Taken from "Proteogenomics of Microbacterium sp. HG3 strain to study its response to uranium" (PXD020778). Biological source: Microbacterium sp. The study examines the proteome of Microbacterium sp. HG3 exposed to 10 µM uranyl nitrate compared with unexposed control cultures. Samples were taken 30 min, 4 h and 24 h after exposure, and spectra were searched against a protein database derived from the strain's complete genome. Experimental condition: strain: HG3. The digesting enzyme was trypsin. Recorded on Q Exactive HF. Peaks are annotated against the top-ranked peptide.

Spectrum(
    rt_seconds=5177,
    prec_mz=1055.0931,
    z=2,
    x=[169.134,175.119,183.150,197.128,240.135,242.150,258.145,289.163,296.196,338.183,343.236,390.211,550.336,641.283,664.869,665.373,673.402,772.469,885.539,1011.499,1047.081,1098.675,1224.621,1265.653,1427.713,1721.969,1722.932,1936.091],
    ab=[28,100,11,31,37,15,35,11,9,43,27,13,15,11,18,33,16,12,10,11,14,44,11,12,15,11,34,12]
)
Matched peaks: y1 +R 175.119; y2 +N 289.163; y3 +T 390.211; y6 +GII 673.402; y7 +V 772.469; y10 +GRL 1098.675; y12++ +DD 664.869; b3 +ISG 258.145; b10 1011.499; b12 +GR 1224.621; b3-H2O 240.135; internal PV-CO 169.134; internal PV 197.128; internal PVV 296.196; internal PVVDDD 641.283
Best hit: ISGLPVVDDDGRLVGIITNR, probability 90%
Mods: none; Molecular formula: C91H157N27O30; Theoretical neutral mass: 2108.1590 Da; Error: +6.0 ppm; Intensity explained: 61%; Bond coverage: 9 of 19; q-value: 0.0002; Observed mass: 2108.172 Da